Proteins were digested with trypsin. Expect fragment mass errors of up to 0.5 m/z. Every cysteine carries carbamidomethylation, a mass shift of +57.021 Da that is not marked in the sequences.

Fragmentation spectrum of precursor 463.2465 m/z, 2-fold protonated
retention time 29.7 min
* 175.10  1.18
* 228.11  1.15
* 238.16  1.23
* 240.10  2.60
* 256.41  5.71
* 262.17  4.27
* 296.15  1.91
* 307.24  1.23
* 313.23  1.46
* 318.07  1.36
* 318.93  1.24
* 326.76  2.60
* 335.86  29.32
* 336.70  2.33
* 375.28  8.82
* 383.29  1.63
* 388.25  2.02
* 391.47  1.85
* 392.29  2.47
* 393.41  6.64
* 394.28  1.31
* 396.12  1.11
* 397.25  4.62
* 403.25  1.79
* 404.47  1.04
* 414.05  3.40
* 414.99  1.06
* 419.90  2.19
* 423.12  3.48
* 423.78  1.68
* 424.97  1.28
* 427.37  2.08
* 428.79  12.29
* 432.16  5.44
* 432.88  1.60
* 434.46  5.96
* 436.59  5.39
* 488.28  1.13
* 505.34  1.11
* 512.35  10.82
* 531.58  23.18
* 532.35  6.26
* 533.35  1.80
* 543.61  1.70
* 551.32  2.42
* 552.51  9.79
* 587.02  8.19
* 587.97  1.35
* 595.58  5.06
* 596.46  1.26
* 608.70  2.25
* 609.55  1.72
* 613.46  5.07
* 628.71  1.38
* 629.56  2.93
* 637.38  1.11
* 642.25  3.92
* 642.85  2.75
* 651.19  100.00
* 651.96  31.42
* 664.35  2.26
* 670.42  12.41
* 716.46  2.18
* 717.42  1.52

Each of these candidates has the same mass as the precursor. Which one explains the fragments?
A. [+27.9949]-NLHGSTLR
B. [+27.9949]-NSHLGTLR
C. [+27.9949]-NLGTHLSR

Choice C, [+27.9949]-NLGTHLSR. Per candidate, the matched b and y ions number 8 for A, 2 for B and 14 for C.

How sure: 90%
Fragment ions: {"y6++": 335.86, "y6": 670.42, "y4": 512.35, "y3": 375.28, "y5": 613.46, "b4-NH3": 397.25, "y2": 262.17, "y7++": 392.29, "b5": 551.32, "b6": 664.35}